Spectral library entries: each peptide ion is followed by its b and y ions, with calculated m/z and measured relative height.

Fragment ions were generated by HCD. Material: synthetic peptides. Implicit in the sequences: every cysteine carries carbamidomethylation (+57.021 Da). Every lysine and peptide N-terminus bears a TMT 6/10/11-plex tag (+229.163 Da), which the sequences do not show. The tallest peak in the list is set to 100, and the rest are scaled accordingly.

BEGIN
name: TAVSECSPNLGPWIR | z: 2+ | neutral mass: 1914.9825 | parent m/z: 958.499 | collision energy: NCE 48
331.218[100] <b1>
402.255[83] <b2>
175.119[54] <y1>
501.323[36] <b3>
588.355[18] <b4>
717.398[12] <b5>
288.203[10] <y2>
571.335[6] <y4>
628.357[5] <y5>
877.429[5] <b6>
952.536[3] <y8>
964.461[3] <b7>
741.441[2] <y6>
1175.556[1] <b9>
END

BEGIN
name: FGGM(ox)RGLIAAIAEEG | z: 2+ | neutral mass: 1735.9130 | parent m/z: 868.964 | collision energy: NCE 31
766.926[100] <b13^2>
610.345[83] <b10^2>
666.887[83] <b11^2>
702.405[78] <b12^2>
831.448[67] <b14^2>
377.239[30] <b1>
205.082[22] <y2>
574.826[22] <b9^2>
405.162[14] <y4>
539.307[14] <b8^2>
334.124[11] <y3>
1219.682[11] <b10>
518.246[8] <y5>
434.260[6] <b2>
482.765[6] <b7^2>
1077.608[6] <b8>
1332.766[6] <b11>
1403.803[6] <b12>
491.282[5] <b3>
1099.611[5] <y11>
1148.645[5] <b9>
660.320[3] <y7>
851.440[3] <b6>
1360.689[3] <y14>
589.283[2] <y6>
END

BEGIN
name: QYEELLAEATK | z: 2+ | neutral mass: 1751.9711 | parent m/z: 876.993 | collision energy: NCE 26
748.440[100] <y5>
548.361[91] <y3>
358.229[87] <b1>
1005.545[77] <b6>
892.461[72] <b5>
861.524[67] <y6>
677.403[62] <y4>
779.377[61] <b4>
376.276[57] <y1>
650.335[51] <b3>
477.323[50] <y2>
1205.625[50] <b8>
1395.757[48] <y10>
1076.583[41] <b7>
974.608[40] <y7>
1103.651[37] <y8>
521.292[35] <b2>
1232.694[22] <y9>
1276.662[21] <b9>
1377.710[18] <b10>
END

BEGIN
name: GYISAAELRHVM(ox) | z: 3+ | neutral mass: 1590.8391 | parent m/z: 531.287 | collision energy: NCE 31
664.370[100] <b10^2>
166.053[49] <y1>
595.840[44] <b9^2>
650.371[44] <b4>
713.904[41] <b11^2>
450.255[37] <b2>
563.339[32] <b3>
721.408[30] <b5>
265.122[26] <y2>
671.366[19] <y5>
336.187[17] <y5^2>
436.226[16] <y7^2>
558.282[15] <y4>
800.408[15] <y6>
871.445[14] <y7>
792.445[12] <b6>
921.488[11] <b7>
402.181[7] <y3>
400.708[6] <y6^2>
471.745[6] <y8^2>
942.483[4] <y8>
1029.515[4] <y9>
287.192[2] <b1>
END

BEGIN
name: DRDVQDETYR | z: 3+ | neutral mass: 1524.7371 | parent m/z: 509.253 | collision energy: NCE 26
479.743[100] <b6^2>
568.273[43] <y4>
308.666[37] <b3^2>
676.320[35] <b9^2>
544.265[31] <b7^2>
594.788[31] <b8^2>
175.119[23] <y1>
683.299[16] <y5>
439.230[14] <y3>
910.427[11] <y7>
422.230[8] <b5^2>
591.281[8] <y9^2>
811.358[6] <y6>
251.153[5] <b2^2>
338.182[4] <y2>
345.197[4] <b1>
358.200[4] <b4^2>
406.183[2] <y6^2>
END

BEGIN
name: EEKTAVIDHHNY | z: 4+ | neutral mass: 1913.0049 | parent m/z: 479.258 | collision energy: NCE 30
509.303[100] <b5^2>
558.837[74] <b6^2>
473.784[31] <b4^2>
672.892[26] <b8^2>
423.260[16] <b3^2>
578.318[16] <b11^3>
685.269[15] <y5>
741.422[14] <b9^2>
433.183[12] <y3>
798.353[11] <y6>
540.303[10] <b10^3>
570.242[10] <y4>
182.081[7] <y1>
399.680[6] <y6^2>
615.379[5] <b7^2>
285.625[4] <y4^2>
296.124[4] <y2>
343.138[3] <y5^2>
359.213[3] <b1>
494.617[3] <b9^3>
449.214[2] <y7^2>
897.421[2] <y7>
488.255[1] <b2>
END

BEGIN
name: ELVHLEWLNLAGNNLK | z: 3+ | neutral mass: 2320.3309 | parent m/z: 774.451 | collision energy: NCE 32
475.779[100] <b6^2>
682.382[91] <b9^2>
568.819[74] <b7^2>
845.504[67] <y6>
625.361[50] <b8^2>
738.924[46] <b10^2>
354.716[33] <b4^2>
376.276[28] <y1>
1072.631[27] <y8>
571.365[20] <b3>
708.424[20] <b4>
950.551[19] <b6>
717.446[16] <y4>
958.588[16] <y7>
411.258[15] <b5^2>
603.403[15] <y3>
489.360[14] <y2>
821.508[11] <b5>
1185.715[7] <y9>
472.297[4] <b2>
1136.630[4] <b7>
1371.795[4] <y10>
802.954[3] <b12^2>
1249.714[3] <b8>
359.213[2] <b1>
859.975[2] <b13^2>
916.996[2] <b14^2>
1363.757[2] <b9>
973.539[1] <b15^2>
1500.837[1] <y11>
END